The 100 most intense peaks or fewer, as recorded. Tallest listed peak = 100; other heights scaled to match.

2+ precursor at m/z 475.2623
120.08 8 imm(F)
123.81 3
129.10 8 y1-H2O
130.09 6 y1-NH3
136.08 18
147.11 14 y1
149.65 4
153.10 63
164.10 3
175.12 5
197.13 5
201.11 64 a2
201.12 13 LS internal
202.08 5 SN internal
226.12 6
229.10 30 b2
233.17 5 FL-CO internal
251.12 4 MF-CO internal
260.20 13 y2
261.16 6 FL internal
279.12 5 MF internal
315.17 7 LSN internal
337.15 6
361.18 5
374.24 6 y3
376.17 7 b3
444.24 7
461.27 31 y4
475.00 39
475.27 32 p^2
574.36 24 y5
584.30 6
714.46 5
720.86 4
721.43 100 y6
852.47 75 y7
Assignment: PMFLSNLK (prob. 99%)
Theoretical neutral mass: 948.5103 Da
Precursor mass error: -0.2 ppm
Intensity explained: 72%
Cleavages seen: 7 of 7
Species: Trichoplusia ni

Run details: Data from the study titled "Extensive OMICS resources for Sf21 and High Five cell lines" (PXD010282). The study covers Spodoptera frugiperda and Trichoplusia ni. Sample details: strain: High Five; material: cells; extract: tryptic peptides, high pH reversed-phase prefractionated; method: MaxQuant Andromeda peak list, HCD FTMS. Peptides were generated by digestion with trypsin. Fragment peaks have been charge-reduced to 1+ wherever their charge could be determined.